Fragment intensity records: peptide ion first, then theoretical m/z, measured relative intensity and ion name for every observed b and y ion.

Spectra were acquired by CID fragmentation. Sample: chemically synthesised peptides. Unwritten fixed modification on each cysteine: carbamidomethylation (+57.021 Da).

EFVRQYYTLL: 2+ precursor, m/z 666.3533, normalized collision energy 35
245.186 10 y2
346.234 7 y3
376.187 3 b3
493.740 2 b7 2+
509.297 7 y4
528.298 7 y8 2+
532.288 8 b4
544.264 32 b8 2+
600.806 100 b9 2+
601.832 96 y9 2+
800.419 1 y6
823.410 5 b6
956.520 2 y7
986.473 11 b7
1055.588 4 y8
1087.521 16 b8
1200.605 3 b9
1202.657 3 y9

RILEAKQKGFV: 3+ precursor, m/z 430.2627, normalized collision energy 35
256.663 1 b4 2+
265.155 2 y2
270.192 1 b2
322.176 1 y3
353.716 4 y6 2+
383.277 5 b3
389.235 100 y7 2+
420.259 2 b7 2+
450.271 2 y4
484.306 8 b8 2+
512.319 61 b4
512.817 19 b9 2+
578.330 13 y5
583.356 10 b5
586.351 19 b10 2+
706.425 1 y6
711.451 3 b6

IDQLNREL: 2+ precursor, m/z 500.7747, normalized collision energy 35
229.118 39 b2
261.145 5 y2
357.177 28 b3
370.706 28 b6 2+
386.719 19 y6 2+
417.246 15 y3
435.227 100 b7 2+
444.233 16 y7 2+
470.261 24 b4
531.289 43 y4
584.304 4 b5
644.373 34 y5
740.405 21 b6
772.431 25 y6
869.448 21 b7
887.458 13 y7

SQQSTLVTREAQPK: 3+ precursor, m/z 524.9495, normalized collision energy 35
216.098 9 b2
344.156 2 b3
415.230 1 y7 2+
464.764 3 y8 2+
501.272 2 b9 2+
572.304 5 y5
615.346 16 y11 2+
679.375 100 y12 2+

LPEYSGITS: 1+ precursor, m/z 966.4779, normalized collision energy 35
340.187 3 b3
503.250 10 b4
590.282 12 b5
627.298 9 y6
647.304 51 b6
756.341 2 y7
760.388 100 b7
853.394 11 y8
861.435 34 b8

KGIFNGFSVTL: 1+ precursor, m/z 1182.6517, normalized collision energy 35
446.276 4 b4
560.319 6 b5
617.341 6 b6
737.383 2 y7
764.409 28 b7
851.441 18 b8
884.451 3 y8
950.509 100 b9
1051.557 52 b10
1054.557 6 y10